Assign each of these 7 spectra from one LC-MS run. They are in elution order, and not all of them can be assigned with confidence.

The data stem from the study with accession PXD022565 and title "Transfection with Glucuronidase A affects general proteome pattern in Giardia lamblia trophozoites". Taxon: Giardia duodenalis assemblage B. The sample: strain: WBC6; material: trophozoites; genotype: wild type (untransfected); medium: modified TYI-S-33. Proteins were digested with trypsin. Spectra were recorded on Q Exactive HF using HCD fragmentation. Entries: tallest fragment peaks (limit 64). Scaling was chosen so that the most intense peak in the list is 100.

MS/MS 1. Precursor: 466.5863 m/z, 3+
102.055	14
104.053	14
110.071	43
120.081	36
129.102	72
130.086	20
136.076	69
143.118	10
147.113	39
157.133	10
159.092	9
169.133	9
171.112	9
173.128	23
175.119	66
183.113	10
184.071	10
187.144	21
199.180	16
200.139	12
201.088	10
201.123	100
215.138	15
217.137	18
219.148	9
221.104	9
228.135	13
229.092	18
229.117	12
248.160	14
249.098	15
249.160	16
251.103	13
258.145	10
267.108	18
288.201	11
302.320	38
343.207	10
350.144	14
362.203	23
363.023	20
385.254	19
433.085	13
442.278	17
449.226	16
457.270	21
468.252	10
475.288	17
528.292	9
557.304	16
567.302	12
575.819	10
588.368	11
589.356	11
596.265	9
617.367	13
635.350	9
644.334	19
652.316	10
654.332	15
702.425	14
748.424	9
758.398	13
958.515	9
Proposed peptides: {"DIEHTVNLLNTK isolated at M+1": 0.99}
Calculated mass: 1395.7358 Da | Neutral mass: 1396.737 Da (M+1 peak)
Identified fragments:
102.055,imm E
110.071,imm H
129.102,y1-H2O
130.086,y1-NH3
147.113,y1
201.123,a2
229.117,b2
248.160,y2
362.203,y3
457.270,y4-H2O
475.288,y4
575.819,y10-H2O 2+
588.368,y5
596.265,b5

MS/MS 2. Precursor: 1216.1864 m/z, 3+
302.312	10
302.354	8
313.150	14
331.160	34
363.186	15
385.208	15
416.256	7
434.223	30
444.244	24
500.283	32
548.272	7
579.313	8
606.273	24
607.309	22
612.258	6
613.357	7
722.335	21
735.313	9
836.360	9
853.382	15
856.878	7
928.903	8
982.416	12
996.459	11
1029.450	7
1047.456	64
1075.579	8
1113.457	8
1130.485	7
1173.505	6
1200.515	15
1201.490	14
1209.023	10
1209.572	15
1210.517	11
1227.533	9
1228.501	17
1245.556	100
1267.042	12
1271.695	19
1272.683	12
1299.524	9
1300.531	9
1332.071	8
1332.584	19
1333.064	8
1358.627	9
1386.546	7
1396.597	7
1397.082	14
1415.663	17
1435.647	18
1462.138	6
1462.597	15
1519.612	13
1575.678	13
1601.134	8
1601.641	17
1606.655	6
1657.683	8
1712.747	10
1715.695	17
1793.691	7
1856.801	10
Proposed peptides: {"SKDLYDMEMDASSALMGSHC(+57.02)GLPTPNTEGDASEK isolated at M+2": 0.99}
Calculated mass: 3643.5423 Da | Neutral mass: 3645.537 Da (M+2 peak)
Identified fragments:
313.150,b3-H2O
331.160,b3
363.186,y3
434.223,y4
444.244,b4
579.313,a5
606.273,y6
607.309,b5
722.335,b6
735.313,y7
836.360,y8
853.382,b7
856.878,y16 2+
928.903,y18 2+
982.416,b8
1029.450,y10-H2O
1047.456,y10
1113.457,b9
1130.485,y11-H2O
1173.505,y23 2+
1209.023,y24 2+
1227.533,y12-H2O
1245.556,y12
1299.524,b11
1300.531,b11 iso1
1332.071,y26 2+
1332.584,y26 2+ iso1
1358.627,y13
1386.546,b12
1396.597,y27 2+
1415.663,y14
1519.612,y29 2+
1575.678,y15
1657.683,b15
1712.747,y16
1856.801,y18

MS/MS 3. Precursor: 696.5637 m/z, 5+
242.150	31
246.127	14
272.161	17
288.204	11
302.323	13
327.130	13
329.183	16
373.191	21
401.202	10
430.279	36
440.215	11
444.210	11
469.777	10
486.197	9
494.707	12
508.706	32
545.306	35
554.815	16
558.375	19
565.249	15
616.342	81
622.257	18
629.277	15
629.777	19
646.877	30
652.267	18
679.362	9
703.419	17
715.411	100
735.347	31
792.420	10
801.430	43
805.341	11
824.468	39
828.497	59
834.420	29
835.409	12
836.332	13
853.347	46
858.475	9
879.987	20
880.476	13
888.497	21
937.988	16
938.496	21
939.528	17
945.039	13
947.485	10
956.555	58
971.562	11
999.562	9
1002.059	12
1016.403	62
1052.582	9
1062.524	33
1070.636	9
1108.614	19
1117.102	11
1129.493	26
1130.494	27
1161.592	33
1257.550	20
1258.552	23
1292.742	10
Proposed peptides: {"SLAEMGDTLDNVETNLQNQIAIHNDAIAALRK": 0.40, "SLAEMGDTLNNVETNLQNQIAIHNDAIAALRK isolated at M+1": 0.25, "SLAEMGDTLNNVETNLQNQIAIHNDALAALRK isolated at M+1": 0.25}
Neutral mass: 3477.782 Da
Identified fragments (best match):
272.161,b3
329.183,int(TNL)
401.202,b4
444.210,int(TLDN)
554.815,y10 2+
558.375,y5
646.877,y12 2+
703.419,y13 2+
805.341,b8
824.468,y15 2+
879.987,y16-NH3 2+
888.497,y16 2+
945.039,y17 2+
971.562,y9
1002.059,y18 2+
1052.582,y19 2+
1108.614,y10
1117.102,y20 2+
1129.493,b11-H2O
1130.494,b11-H2O iso1
1292.742,y12

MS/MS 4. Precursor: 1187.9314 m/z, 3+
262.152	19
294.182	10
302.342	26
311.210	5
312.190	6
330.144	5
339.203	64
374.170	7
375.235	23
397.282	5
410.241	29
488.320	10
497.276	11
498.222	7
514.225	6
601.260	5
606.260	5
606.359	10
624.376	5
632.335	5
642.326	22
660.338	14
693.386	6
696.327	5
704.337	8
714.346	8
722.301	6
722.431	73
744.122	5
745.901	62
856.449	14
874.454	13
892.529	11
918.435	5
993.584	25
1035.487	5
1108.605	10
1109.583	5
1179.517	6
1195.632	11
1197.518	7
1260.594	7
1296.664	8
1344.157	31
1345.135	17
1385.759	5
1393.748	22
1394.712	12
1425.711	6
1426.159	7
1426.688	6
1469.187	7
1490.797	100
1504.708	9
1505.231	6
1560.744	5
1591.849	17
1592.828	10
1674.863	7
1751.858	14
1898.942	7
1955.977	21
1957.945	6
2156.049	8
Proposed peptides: {"LTPLQASYPEFSASIGFC(+57.02)TPPTSDTGLPHILSR isolated at M+1": 0.99}
Calculated mass: 3559.7657 Da | Neutral mass: 3560.772 Da (M+1 peak)
Identified fragments:
262.152,y2
294.182,b3-H2O
312.190,b3
339.203,int(PLQ)
374.170,int(PEF)
375.235,y3
410.241,int(PLQA)
488.320,y4
498.222,int(PPTSD)
606.359,b6-H2O
624.376,b6
660.338,int(PLQASY)
693.386,b7-H2O
722.431,y6
745.901,y14 2+
856.449,b8-H2O
874.454,b8
892.529,y8
993.584,y9
1108.605,y10
1195.632,y11
1344.157,y25 2+
1393.748,y13
1425.711,y26 2+
1469.187,y27 2+
1490.797,y14
1504.708,y28 2+
1591.849,y15
1751.858,y16
1898.942,y17
1955.977,y18
2156.049,y20

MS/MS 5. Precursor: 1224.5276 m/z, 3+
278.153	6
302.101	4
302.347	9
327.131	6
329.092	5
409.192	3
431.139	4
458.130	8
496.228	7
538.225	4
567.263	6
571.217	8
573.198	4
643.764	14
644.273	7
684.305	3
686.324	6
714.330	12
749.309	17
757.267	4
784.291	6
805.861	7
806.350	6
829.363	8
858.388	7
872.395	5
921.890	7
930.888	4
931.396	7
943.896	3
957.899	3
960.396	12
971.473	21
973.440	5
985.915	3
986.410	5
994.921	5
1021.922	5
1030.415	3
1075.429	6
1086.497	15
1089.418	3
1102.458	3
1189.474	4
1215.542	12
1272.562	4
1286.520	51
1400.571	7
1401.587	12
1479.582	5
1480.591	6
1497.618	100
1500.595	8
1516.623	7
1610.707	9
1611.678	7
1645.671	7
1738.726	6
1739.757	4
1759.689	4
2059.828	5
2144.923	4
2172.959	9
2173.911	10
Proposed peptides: {"IDWDRWVDEGEDENTAGALPNPNDMDFASMMK isolated at M+2": 0.99}
Calculated mass: 3668.5494 Da | Neutral mass: 3670.561 Da (M+2 peak)
Identified fragments:
278.153,y2
302.101,int(DEG)
327.131,int(PND)
409.192,y3
431.139,int(DEGE)
496.228,y4
538.225,y9 2+
567.263,y5
573.198,int(PNDMD)
643.764,y11 2+
686.324,b5
714.330,y6
749.309,y13 2+
805.861,y14 2+
829.363,y7
872.395,b6
921.890,b15-H2O 2+
930.888,b15 2+
931.396,b15 2+ iso1
957.899,b16-NH3 2+
960.396,y8
971.473,b7
985.915,b17-H2O 2+
986.410,b17-NH3 2+
994.921,b17 2+
1021.922,b18-NH3 2+
1030.415,b18 2+
1075.429,y9
1086.497,b8
1189.474,y10
1215.542,b9
1272.562,b10
1286.520,y11
1400.571,y12
1401.587,b11
1479.582,y13-H2O
1480.591,y13-NH3
1497.618,y13
1516.623,b12
1610.707,y14
1645.671,b13
1738.726,y16
1759.689,b14
2059.828,b18
2172.959,b19

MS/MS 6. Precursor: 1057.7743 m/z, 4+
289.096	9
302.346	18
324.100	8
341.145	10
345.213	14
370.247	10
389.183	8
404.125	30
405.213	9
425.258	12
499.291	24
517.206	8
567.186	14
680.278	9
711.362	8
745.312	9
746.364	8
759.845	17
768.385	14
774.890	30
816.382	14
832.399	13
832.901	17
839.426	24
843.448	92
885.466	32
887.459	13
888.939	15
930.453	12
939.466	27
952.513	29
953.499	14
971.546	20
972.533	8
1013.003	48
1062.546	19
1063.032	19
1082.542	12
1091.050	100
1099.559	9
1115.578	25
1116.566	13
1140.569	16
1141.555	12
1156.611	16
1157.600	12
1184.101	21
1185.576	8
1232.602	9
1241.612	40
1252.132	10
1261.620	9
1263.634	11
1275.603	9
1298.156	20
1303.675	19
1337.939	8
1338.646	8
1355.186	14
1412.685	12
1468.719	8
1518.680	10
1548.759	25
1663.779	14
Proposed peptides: {"LAGKEPDQLYC(+57.02)QDLLDSVGVFTLDGGMFGQKPGTYHLR isolated at M+2": 0.99}
Calculated mass: 4225.0613 Da | Neutral mass: 4227.068 Da (M+2 peak)
Identified fragments:
289.096,int(C(+57.02)Q)
324.100,int(YC(+57.02))
341.145,int(PDQ)
370.247,b4
404.125,int(C(+57.02)QD)
405.213,int(QLY)
425.258,y3
499.291,b5
517.206,int(C(+57.02)QDL)
567.186,int(YC(+57.02)QD)
711.362,b7
759.845,b13 2+
774.890,y14 2+
816.382,b14 2+
832.399,y15 2+
832.901,y15 2+ iso1
839.426,b8
843.448,y7
888.939,y16 2+
930.453,b16 2+
939.466,y17 2+
952.513,b9
971.546,y8
1013.003,y18 2+
1062.546,y19 2+
1082.542,y20-NH3 2+
1091.050,y20 2+
1115.578,b10
1140.569,y21 2+
1156.611,y10
1184.101,y22 2+
1232.602,y23-H2O 2+
1241.612,y23 2+
1275.603,b11
1298.156,y24 2+
1303.675,y11
1518.680,b13
1548.759,y14
1663.779,y15

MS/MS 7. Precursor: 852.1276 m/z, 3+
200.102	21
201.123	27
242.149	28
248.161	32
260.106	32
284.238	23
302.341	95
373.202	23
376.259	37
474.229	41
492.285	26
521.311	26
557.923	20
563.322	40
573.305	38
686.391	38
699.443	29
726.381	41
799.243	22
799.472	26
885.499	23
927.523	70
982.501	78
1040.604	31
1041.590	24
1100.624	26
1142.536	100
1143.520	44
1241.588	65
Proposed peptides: {"TAPYVNVLLQIVVC(+57.02)GAQYAMLTK isolated at M+2": 0.90}
Calculated mass: 2551.3542 Da | Neutral mass: 2553.361 Da (M+2 peak)
Identified fragments:
242.149,a3
248.161,y2
492.285,y4
563.322,y5
573.305,int(PYVNV)
686.391,int(PYVNVL)
726.381,y6
982.501,y9
1142.536,y10
1241.588,y11